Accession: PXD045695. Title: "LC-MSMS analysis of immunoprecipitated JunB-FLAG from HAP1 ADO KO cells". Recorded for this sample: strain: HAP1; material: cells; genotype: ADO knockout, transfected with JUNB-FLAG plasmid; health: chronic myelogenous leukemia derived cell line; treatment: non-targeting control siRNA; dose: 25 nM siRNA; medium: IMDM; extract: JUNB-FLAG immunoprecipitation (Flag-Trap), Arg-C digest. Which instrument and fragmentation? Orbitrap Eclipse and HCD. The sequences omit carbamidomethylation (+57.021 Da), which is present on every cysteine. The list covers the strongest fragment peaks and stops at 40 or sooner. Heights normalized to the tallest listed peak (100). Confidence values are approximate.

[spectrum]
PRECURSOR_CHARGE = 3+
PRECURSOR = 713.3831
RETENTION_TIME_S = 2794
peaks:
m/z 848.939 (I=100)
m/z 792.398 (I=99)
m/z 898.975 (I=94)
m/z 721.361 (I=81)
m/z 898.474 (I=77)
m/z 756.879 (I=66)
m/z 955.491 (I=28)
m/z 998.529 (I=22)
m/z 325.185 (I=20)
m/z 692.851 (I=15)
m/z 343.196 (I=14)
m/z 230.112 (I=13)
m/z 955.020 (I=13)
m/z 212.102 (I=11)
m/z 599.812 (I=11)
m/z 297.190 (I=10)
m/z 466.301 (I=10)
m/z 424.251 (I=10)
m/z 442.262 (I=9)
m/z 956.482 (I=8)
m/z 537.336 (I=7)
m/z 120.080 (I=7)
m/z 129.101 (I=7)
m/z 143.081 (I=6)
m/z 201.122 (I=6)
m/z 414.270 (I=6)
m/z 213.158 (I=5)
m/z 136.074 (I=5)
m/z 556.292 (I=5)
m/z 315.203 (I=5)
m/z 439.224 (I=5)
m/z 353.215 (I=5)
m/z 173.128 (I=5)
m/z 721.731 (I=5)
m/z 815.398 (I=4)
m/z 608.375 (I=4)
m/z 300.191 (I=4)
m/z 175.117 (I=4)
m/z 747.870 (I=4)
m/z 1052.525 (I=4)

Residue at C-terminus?
Arginine [R].

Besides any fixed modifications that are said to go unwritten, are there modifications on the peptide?
No modification to report.

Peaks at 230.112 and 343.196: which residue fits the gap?
A gap of 113.084 fits leucine or isoleucine (L/I), residue mass 113.084.

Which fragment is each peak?
175.117 = y1 +R, 955.491 = y9, 556.292 = y10(2+) +R, 599.812 = y11(2+) +S, 692.851 = y12(2+) +W, 721.361 = y13(2+) +G, 756.879 = y14(2+) +A, 792.398 = y15(2+) +A, 848.939 = y16(2+) +L, 898.474 = y17(2+) +V, 955.020 = y18(2+) +I, 998.529 = y19(2+) +S, 143.081 = b2 +AA, 230.112 = b3 +S, 343.196 = b4 +I, 442.262 = b5 +V, 439.224 = y4-NH3, 747.870 = y14-H2O(2+), 212.102 = b3-H2O, 325.185 = b4-H2O, 424.251 = b5-H2O, 537.336 = b6-H2O, 608.375 = b7-H2O, 315.203 = a4, 414.270 = a5, 173.128 = int(SI-CO), 201.122 = int(SI), 213.158 = int(IV), 300.191 = int(SIV), 898.975 = y17(2+)+i

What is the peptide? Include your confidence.
AASIVLAAGWSRPETATPPSR
How sure: almost certain, 99%

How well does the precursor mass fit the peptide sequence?
Using the theoretical m/z of 713.3833, one obtains an error of -0.2 ppm.